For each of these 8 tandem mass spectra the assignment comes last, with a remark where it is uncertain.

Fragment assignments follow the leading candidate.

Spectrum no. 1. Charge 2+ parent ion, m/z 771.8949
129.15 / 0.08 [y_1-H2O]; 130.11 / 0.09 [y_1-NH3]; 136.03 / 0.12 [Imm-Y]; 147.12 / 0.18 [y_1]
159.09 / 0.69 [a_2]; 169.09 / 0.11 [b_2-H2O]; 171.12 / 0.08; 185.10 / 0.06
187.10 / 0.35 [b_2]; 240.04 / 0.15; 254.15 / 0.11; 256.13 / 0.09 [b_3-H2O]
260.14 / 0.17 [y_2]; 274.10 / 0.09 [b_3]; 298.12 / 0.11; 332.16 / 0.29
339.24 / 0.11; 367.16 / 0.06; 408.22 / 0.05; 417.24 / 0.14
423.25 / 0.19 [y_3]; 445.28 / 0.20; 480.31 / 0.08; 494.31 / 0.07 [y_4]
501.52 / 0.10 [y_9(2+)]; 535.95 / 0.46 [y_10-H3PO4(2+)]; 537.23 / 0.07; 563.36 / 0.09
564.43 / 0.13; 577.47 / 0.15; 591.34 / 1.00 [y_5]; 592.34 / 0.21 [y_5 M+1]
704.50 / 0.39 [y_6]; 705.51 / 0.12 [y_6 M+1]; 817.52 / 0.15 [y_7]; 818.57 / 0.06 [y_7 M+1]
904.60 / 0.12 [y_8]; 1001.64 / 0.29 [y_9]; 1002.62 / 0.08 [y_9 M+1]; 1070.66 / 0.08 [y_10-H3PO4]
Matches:
#1 SVSTS[Phospho]PSILPAYLK | 0.90
#2 SVST[Phospho]SPSILPAYLK | 0.05
Modified residues: phosphorylation on S5 | Molecular formula: C67H112N15O24P | Protein match: G protein-regulated inducer of neurite outgrowth 3 (Gprin3, Q8BWS5) | Neutral mass: 1541.775 Da

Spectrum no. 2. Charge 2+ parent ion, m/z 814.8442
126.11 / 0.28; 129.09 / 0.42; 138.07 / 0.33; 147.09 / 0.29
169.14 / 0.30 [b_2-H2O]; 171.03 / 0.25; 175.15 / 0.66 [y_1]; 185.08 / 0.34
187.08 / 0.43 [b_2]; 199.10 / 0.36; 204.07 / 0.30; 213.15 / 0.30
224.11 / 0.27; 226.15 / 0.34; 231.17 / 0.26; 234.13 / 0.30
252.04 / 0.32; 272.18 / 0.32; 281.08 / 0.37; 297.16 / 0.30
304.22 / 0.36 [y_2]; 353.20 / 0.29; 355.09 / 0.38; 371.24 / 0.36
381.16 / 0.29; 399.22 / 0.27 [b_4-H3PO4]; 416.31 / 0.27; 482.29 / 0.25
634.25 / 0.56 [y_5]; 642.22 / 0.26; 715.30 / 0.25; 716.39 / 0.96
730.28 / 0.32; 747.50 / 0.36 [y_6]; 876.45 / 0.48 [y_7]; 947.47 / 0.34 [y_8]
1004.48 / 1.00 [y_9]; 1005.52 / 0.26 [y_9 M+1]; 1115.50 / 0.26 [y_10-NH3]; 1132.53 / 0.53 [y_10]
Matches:
#1 SVT[Phospho]EQGAELSNEER | 0.75
#2 S[Phospho]VTEQGAELSNEER | 0.20
Protein match: 14-3-3 protein zeta/delta (Ywhaz, P63101) | Neutral mass: 1627.674 Da

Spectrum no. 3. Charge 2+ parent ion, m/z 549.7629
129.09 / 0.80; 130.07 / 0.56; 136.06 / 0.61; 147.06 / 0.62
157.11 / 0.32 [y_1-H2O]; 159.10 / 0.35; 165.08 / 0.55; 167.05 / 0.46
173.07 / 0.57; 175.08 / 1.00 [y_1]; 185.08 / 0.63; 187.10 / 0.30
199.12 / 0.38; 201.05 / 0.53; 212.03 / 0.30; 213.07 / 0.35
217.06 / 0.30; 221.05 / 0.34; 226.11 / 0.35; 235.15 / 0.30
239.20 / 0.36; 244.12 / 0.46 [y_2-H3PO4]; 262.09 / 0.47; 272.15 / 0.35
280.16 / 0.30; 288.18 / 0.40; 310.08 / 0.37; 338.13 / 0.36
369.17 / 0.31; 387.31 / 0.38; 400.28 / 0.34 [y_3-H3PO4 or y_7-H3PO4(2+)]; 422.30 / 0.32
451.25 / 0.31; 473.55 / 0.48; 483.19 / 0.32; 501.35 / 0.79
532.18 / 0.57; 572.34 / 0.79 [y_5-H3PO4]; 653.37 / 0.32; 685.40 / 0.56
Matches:
#1 GGSARATRS[Phospho]R | 0.55
#2 GGSARAT[Phospho]RSR | 0.40
Neutral mass: 1097.511 Da

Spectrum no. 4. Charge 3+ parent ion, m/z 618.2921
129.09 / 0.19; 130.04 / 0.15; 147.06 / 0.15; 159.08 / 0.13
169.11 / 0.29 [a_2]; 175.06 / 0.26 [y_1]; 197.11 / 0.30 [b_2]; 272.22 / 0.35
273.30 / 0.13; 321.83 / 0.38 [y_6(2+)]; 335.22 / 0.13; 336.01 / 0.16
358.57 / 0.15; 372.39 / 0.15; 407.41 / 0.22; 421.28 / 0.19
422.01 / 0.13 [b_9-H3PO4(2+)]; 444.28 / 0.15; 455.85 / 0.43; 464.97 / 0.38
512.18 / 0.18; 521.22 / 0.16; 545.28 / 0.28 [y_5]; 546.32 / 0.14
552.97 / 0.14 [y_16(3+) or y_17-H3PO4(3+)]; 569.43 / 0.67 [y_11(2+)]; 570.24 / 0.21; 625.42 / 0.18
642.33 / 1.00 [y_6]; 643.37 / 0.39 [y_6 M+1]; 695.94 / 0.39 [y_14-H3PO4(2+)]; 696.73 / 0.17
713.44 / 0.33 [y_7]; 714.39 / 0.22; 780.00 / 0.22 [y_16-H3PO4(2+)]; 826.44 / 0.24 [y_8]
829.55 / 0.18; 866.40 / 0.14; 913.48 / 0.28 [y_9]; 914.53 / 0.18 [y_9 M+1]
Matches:
#1 VPPAS[Phospho]PSSHSLAPPSGER | 0.70
#2 VPPASPS[Phospho]SHSLAPPSGER | 0.15
#3 VPPASPSS[Phospho]HSLAPPSGER | 0.10
Protein match: MAP/microtubule affinity-regulating kinase 4 (Mark4, Q8CIP4) | Neutral mass: 1851.854 Da

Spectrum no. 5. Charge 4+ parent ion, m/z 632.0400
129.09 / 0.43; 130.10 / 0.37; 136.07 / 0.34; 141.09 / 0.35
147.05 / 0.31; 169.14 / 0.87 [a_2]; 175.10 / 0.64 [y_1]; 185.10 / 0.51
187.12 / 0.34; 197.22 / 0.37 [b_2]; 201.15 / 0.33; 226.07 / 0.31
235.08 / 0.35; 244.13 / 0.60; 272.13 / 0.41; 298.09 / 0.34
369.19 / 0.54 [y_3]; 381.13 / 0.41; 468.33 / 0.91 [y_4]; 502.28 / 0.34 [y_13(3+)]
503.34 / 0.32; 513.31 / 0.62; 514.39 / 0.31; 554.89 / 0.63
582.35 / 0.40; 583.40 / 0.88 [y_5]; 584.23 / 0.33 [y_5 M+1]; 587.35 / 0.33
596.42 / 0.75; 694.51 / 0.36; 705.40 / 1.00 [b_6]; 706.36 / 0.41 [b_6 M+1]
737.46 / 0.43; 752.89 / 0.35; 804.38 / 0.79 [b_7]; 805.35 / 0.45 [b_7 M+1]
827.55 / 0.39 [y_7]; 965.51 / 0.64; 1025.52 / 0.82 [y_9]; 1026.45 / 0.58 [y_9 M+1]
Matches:
#1 VPHLEEVMSPVTT[Phospho]PTDEDVGHR | 0.55
#2 VPHLEEVMS[Phospho]PVTTPTDEDVGHR | 0.35
#3 VPHLEEVMSPVT[Phospho]TPTDEDVGHR | 0.05
Protein match: Protein Aster-B (Gramd1b, Q80TI0) | Neutral mass: 2524.131 Da

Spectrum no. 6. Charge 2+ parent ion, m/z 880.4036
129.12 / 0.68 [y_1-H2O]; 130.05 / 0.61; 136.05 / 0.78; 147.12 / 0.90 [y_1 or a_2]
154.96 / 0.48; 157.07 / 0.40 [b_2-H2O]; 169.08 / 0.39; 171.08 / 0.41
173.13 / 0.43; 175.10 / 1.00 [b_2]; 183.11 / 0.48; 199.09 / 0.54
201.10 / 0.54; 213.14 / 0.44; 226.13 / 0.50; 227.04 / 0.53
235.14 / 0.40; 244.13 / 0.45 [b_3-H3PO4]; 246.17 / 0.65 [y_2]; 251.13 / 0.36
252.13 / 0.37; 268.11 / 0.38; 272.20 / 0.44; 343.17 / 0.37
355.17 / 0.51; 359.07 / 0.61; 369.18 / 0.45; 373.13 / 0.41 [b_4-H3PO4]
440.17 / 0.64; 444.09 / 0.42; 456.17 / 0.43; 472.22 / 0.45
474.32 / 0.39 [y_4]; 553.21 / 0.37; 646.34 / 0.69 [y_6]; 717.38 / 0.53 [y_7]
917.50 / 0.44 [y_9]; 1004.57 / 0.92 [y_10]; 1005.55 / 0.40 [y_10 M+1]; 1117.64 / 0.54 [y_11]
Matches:
#1 SSS[Phospho]ETALSSLAGDDIVK | 0.50
#2 SS[Phospho]SETALSSLAGDDIVK | 0.25
#3 S[Phospho]SSETALSSLAGDDIVK | 0.20
Protein match: Cerebellar degeneration-related protein 2 (Cdr2, P97817) | Neutral mass: 1758.793 Da

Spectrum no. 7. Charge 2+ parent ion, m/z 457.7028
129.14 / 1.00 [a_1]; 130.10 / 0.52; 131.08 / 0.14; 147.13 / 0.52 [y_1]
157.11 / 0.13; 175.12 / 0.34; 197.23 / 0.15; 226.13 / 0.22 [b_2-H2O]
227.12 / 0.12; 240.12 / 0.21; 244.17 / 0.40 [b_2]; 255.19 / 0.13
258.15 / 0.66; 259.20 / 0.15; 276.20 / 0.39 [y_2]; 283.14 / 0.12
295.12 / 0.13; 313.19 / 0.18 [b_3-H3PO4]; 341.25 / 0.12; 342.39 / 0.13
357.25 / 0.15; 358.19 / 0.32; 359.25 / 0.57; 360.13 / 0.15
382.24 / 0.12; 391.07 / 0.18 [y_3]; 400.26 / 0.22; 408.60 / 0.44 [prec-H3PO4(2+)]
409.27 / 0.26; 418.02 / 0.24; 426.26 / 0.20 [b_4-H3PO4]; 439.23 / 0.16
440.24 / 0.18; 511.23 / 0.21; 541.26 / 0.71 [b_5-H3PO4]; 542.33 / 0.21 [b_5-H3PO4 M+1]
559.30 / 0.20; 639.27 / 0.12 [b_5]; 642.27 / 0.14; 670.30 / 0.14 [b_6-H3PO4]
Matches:
#1 RSS[Phospho]LDEK | 0.90
Modified residues: phosphorylation on S3 | Molecular formula: C33H60N11O17P | Neutral mass: 913.391 Da

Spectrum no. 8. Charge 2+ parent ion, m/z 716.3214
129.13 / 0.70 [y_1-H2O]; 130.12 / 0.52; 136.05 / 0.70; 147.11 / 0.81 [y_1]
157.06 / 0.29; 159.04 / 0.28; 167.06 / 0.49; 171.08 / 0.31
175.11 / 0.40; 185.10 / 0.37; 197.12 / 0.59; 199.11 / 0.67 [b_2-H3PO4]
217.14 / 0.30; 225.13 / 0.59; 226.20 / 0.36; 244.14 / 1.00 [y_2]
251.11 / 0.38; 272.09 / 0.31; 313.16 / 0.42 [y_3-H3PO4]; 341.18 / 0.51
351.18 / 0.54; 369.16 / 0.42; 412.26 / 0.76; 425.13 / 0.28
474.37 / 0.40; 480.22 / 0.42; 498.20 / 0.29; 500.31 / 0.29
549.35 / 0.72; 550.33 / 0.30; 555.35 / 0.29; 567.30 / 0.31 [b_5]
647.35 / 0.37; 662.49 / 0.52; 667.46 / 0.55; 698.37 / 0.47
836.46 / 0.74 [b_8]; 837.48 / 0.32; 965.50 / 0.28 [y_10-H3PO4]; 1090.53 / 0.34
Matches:
#1 ES[Phospho]AQAVAVALS[Phospho]PK as its M+1 isotope | 0.99
Modified residues: phosphorylation on S2 and phosphorylation on S11 | Molecular formula: C55H97N15O25P2 | Protein match: Protein SON (Son, Q9QX47) | Neutral mass: 1430.628 Da (M+1 peak)

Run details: The sample material stems from Mus musculus. Spectrometer: Orbitrap Fusion Lumos. Expect fragment mass errors of up to 0.5 m/z.